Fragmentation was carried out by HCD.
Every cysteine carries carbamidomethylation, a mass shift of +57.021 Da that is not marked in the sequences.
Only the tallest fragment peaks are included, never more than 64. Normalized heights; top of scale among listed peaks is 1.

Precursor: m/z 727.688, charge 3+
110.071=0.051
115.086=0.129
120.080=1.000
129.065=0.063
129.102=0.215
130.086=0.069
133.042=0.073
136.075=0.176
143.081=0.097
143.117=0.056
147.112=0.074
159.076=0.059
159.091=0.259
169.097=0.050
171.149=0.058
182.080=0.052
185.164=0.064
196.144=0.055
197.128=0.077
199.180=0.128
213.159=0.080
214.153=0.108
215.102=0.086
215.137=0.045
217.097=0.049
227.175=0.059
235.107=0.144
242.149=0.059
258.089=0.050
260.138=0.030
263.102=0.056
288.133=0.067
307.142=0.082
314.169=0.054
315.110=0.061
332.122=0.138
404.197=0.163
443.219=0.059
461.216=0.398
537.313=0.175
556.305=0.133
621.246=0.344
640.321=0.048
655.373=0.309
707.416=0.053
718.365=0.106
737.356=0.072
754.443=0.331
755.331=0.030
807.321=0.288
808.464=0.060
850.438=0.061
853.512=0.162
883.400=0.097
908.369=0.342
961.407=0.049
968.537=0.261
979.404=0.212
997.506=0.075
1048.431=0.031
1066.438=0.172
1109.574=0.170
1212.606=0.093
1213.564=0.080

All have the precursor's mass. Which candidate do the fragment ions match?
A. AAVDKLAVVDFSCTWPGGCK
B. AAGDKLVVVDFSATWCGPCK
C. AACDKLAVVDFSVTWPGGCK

B, AAGDKLVVVDFSATWCGPCK. Count of matched b and y ions: 4 for A, 16 for B and 3 for C.

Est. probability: 99%
Matched peaks:
ion	m/z
a2	115.086
Imm-F	120.080
internal-AG	129.065
y1-H2O	129.102
y1-NH3	130.086
Imm-C(cam)	133.042
b2	143.081
y1	147.112
internal-SA	159.076
Imm-W	159.091
internal-LV-CO	185.164
internal-LV	213.159
internal-VD	215.102
internal-FS-H2O	217.097
internal-FS	235.107
internal-PC	258.089
internal-TW-CO	260.138
internal-DF	263.102
internal-TW	288.133
y2	307.142
internal-VVD	314.169
internal-CGP	315.110
y3	404.197
b5	443.219
y4	461.216
b6	556.305
y5	621.246
b7	655.373
b8	754.443
y13-NH3++	755.331
y6	807.321
b9	853.512
y7	908.369
y8-H2O	961.407
b10	968.537
y8	979.404
y9-H2O	1048.431
y9	1066.438